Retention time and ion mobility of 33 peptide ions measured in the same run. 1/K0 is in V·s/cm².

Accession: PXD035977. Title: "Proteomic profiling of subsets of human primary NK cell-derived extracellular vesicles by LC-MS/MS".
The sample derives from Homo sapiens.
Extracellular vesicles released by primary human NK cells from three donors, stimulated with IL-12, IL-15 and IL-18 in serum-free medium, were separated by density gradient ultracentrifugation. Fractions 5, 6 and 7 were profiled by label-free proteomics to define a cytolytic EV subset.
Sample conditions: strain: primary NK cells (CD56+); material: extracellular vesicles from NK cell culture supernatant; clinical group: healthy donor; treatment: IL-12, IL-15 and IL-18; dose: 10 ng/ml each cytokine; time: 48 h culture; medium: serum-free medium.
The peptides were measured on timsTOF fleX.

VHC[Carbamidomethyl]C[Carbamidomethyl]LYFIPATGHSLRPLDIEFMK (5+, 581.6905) RT 40.0 min; 1/K0 = 0.934
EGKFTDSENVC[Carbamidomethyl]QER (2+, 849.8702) RT 9.8 min; 1/K0 = 1.044
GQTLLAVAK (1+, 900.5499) RT 15.7 min; 1/K0 = 1.264
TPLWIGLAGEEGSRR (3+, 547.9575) RT 28.3 min; 1/K0 = 0.859
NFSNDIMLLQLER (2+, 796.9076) RT 43.2 min; 1/K0 = 1.063
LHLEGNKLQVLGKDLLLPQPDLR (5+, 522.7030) RT 37.9 min; 1/K0 = 0.894
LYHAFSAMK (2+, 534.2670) RT 12.6 min; 1/K0 = 0.905
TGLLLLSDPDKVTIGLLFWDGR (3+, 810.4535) RT 60.2 min; 1/K0 = 1.105
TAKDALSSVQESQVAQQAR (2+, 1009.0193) RT 17.1 min; 1/K0 = 1.148
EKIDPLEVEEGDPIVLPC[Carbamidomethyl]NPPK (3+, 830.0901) RT 37.8 min; 1/K0 = 0.968
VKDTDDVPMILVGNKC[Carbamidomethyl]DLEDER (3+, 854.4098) RT 28.0 min; 1/K0 = 0.991
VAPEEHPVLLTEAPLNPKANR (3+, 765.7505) RT 56.1 min; 1/K0 = 1.020
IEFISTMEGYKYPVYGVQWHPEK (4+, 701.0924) RT 38.3 min; 1/K0 = 0.975
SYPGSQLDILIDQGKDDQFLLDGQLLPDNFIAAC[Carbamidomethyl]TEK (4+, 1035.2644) RT 58.4 min; 1/K0 = 1.205
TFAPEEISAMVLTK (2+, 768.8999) RT 42.1 min; 1/K0 = 1.037
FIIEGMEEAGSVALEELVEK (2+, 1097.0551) RT 59.0 min; 1/K0 = 1.234
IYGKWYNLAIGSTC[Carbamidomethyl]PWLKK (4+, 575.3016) RT 34.9 min; 1/K0 = 0.894
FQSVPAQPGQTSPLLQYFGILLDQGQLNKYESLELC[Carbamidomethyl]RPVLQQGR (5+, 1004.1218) RT 58.7 min; 1/K0 = 1.178
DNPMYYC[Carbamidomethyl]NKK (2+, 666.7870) RT 9.3 min; 1/K0 = 0.981
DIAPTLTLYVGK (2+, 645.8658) RT 37.9 min; 1/K0 = 0.967
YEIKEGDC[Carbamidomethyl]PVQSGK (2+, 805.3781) RT 10.9 min; 1/K0 = 1.075
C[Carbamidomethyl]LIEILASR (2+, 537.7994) RT 33.3 min; 1/K0 = 0.875
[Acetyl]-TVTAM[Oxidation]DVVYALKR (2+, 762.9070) RT 38.4 min; 1/K0 = 1.111
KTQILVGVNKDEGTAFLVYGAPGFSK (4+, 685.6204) RT 35.3 min; 1/K0 = 0.981
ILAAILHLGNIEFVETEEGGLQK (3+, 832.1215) RT 49.6 min; 1/K0 = 1.094
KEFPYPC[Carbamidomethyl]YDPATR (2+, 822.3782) RT 19.9 min; 1/K0 = 1.050
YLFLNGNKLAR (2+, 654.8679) RT 60.4 min; 1/K0 = 1.030
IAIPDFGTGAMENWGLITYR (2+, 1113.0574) RT 55.9 min; 1/K0 = 1.251
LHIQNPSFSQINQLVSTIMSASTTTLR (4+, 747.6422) RT 59.9 min; 1/K0 = 1.039
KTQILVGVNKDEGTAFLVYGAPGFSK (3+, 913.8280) RT 35.3 min; 1/K0 = 1.049
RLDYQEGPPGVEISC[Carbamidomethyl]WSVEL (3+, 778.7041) RT 49.1 min; 1/K0 = 0.911
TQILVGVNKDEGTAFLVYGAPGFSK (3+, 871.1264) RT 41.5 min; 1/K0 = 1.134
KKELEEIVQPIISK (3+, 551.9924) RT 22.7 min; 1/K0 = 0.862